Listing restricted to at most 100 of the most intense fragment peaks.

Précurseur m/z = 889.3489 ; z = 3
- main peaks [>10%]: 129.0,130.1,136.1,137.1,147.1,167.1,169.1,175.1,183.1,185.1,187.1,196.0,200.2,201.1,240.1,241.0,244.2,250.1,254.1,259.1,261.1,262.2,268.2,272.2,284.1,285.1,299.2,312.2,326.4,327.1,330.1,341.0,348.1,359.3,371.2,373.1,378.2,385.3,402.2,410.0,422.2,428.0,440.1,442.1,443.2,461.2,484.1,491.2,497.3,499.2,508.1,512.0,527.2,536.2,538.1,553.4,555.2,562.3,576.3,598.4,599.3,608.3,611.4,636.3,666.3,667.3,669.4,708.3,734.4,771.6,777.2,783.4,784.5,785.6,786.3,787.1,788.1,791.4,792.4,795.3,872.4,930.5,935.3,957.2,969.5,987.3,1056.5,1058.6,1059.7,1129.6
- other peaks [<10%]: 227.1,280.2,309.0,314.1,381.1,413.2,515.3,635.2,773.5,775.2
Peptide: unassigned
Observed mass: 2665.025 Da

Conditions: Sample species: Mus musculus. The instrument used was Orbitrap Fusion Lumos. Fragment tolerance: 0.5 m/z.